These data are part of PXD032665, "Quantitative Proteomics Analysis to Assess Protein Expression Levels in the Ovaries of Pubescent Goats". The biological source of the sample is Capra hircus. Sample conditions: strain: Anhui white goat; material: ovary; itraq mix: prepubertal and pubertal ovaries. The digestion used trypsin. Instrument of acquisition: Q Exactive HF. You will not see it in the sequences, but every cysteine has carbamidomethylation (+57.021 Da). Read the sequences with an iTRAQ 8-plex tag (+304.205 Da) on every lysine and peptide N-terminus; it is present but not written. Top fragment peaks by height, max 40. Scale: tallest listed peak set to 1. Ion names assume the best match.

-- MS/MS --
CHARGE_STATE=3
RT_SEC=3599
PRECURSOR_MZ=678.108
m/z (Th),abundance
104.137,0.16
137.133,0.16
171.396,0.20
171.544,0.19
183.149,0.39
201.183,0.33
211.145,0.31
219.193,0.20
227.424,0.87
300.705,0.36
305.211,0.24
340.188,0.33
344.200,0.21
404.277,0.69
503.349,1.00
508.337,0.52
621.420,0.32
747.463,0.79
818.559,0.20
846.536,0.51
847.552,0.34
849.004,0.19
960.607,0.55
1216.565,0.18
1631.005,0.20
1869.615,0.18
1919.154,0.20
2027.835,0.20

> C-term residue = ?
K, that is, lysine.

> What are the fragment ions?
m/z 508.337: y2
m/z 621.420: y3
m/z 960.607: y6
m/z 404.277: b1
m/z 503.349: b2
m/z 747.463: b4
m/z 846.536: b5
m/z 183.149: int. LP-CO
m/z 211.145: int. LP
m/z 340.188: int. PLE
m/z 305.211: cleaved tag

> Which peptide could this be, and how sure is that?
1. VVPFVLLPLEIGK: 99%

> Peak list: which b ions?
b1, b2, b4 and b5.

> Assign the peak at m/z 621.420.
Peak m/z 621.420 -> y3: the last 3 residues (IGK), charge 1+.

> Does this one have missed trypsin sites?
No site was missed.